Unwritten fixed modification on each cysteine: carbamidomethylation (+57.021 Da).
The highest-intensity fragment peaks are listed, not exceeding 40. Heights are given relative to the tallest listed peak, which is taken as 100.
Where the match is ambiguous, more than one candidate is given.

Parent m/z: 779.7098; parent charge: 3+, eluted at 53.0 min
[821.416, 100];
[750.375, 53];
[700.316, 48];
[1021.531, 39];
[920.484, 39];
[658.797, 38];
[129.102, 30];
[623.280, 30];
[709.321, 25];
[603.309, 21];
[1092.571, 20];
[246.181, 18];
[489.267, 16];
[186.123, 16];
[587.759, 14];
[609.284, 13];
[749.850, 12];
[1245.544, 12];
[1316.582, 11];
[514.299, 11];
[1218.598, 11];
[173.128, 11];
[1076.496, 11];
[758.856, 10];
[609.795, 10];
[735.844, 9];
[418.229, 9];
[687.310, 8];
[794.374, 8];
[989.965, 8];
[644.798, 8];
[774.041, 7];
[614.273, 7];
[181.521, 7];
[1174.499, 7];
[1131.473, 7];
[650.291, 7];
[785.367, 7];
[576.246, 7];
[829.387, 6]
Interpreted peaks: y2 +VK = 246.181; y4 +GD = 418.229; y5 +A = 489.267; y6 +N = 603.309; y7 +F = 750.375; y8 +A = 821.416; y9 +V = 920.484; y10 +T = 1021.531; y11 +A = 1092.571; y21^2 = 1076.496; b2 +GK = 186.123; b7 = 829.387; b11 = 1174.499; b11^2 = 587.759; b12 +A = 1245.544; b12^2 = 623.280; b13 +A = 1316.582; b13^2 = 658.797; b14^2 +T = 709.321; b15^2 +V = 758.856; b16^2 +A = 794.374; y1-H2O = 129.102; b12-H2O^2 = 614.273; b13-NH3^2 = 650.291; b14-H2O^2 = 700.316; b15-H2O^2 = 749.850; b16-H2O^2 = 785.367; parent-NH3^3 = 774.041
Putative peptide: GKYDLDHNSSGAATVAFNAGDVK
ID confidence: 99%
Formula: C100H153N29O36 | Theoretical neutral mass: 2336.1033 Da | Error: +1.8 ppm | Matched intensity: 85% | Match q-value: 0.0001 | Protein: Outer envelope pore protein 24, chloroplastic (OEP24, O49929) | Residues: 7-29 | Taxon: Pisum sativum | Order not shown by the fragments: G1-K2, Y3-H7, N8-G11, G20-D21, V22-K23

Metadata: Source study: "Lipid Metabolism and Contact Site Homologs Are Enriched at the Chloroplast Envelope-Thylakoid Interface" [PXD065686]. The sample was sourced from Lathyrus oleraceus. Conditions of this sample: material: chloroplast membrane fraction; extract: sucrose gradient membrane fraction, in-gel tryptic digest. The peptides come from proteins digested with trypsin. Analysis was carried out on Orbitrap Eclipse.